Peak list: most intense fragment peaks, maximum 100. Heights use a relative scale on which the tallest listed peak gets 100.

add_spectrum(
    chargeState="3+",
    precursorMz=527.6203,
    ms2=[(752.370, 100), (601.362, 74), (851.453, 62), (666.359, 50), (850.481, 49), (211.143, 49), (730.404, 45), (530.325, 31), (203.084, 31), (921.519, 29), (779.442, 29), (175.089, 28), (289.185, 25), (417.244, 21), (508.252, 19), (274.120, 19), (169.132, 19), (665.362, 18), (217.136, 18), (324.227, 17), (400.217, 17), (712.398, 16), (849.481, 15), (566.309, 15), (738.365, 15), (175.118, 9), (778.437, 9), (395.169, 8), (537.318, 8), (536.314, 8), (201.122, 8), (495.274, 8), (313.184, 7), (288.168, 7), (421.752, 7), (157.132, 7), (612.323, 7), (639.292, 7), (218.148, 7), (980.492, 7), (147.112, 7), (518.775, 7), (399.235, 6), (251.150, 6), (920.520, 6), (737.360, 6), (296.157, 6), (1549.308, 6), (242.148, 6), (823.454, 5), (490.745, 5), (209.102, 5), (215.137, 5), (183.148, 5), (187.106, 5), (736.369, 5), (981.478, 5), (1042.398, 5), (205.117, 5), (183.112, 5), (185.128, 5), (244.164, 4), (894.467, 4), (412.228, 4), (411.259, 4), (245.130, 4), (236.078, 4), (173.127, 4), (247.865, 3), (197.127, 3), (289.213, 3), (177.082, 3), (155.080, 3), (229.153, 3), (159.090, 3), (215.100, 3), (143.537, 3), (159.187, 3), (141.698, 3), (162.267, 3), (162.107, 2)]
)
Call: LMLHAADVEALQAAK, high, 99%
Modifications: none | Molecular formula: C69H117N19O21S | Calculated mass: 1579.8392 Da | Cleavages seen: 12 of 14 | From protein: Nucleoprotein TPR (TPR, P12270) | Protein positions: 1086-1100 | Organism: Homo sapiens | Precursor neutral mass: 1579.839 Da | Termini: one end was not made by the enzyme | Stretches of unproven order: L1-M2, A6-D7
Peak identities: 147.112 -> y1, 218.148 -> y2, 289.185 -> y3, 417.244 -> y4, 530.325 -> y5, 601.362 -> y6, 730.404 -> y7, 612.323 -> y12²⁺, 245.130 -> b2, 495.274 -> b4, 566.309 -> b5, 752.370 -> b7, 490.745 -> b9²⁺, 201.122 -> y2-NH3, 399.235 -> y4-H2O, 400.217 -> y4-NH3, 712.398 -> y7-H2O, 217.136 -> a2, 157.132 -> int. AL-CO, 185.128 -> int. AL, 187.106 -> int. DV-CO, 209.102 -> int. HA, 215.100 -> int. DV, 242.148 -> int. LQ, 251.150 -> int. LH, 313.184 -> int. ALQ

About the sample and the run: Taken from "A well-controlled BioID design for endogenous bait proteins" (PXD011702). Material from Homo sapiens was analysed. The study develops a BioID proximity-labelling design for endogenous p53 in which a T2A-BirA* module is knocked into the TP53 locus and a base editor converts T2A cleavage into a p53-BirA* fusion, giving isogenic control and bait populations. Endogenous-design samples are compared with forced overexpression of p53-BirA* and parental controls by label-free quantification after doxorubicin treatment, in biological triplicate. Cleavage enzyme: trypsin. Acquisition instrument: Q Exactive. Multiply charged fragments may be listed at their singly charged m/z, since the data were charge-deconvoluted.